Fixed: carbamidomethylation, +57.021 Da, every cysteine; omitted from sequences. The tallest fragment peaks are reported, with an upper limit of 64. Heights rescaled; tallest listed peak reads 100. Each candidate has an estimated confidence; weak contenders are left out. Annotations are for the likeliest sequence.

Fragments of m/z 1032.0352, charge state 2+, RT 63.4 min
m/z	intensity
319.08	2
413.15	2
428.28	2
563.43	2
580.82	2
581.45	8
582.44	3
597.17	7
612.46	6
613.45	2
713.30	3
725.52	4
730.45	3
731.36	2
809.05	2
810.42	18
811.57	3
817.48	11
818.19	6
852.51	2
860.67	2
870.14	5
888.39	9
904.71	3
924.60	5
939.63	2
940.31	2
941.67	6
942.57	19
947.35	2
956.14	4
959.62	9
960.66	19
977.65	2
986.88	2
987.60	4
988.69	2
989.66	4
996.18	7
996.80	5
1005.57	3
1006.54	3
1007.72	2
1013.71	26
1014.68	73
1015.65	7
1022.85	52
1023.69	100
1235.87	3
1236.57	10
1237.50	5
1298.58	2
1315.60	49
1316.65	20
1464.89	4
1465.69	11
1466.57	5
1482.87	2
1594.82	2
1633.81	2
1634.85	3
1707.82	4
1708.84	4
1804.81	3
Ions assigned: y4 (581.45), y6 (810.42), y11 (1315.60), y12(2+) (725.52), y16(2+) (939.63), b9 (942.57), b14 (1482.87), y4-H2O (563.43), y8-NH3 (1005.57), y11-NH3 (1298.58), b4-NH3 (413.15), b6-NH3 (597.17), b7-H2O (730.45), b9-H2O (924.60), b12-H2O (1235.87), b12-NH3 (1236.57), b14-H2O (1464.89), b14-NH3 (1465.69), b15-NH3 (1594.82), b16-NH3 (1707.82), a10 (1013.71), a8 or y14(2+) (817.48), prec-H2O(2+) (1022.85), y4 isotope (582.44), y6 isotope (811.57), b12-NH3 isotope (1237.50), y11 isotope (1316.65), b14-NH3 isotope (1466.57), b16-NH3 isotope (1708.84)
Leading candidate: QGPFPSK[+6.0201]PPVPDNDEIWK[+6.0201] (near certain)
Molecular formula: C83[13C]12H139N23O28
Theoretical neutral mass: 2062.0562 Da
Cleavages seen: 6 of 17
Order not shown by the fragments: Q1-G2, P3-S6, V10-D12, N13-D14, E15-K18

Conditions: Sample from Mus musculus. Sample details: strain: TtT/GF; material: cultured cells; silac mix: vehicle (light) and SB431542 TGFβ receptor I inhibitor (heavy); fraction: fraction 5. The proteins were cleaved with trypsin. Instrument = LTQ Orbitrap. Fragment m/z values are accurate only to about 0.5.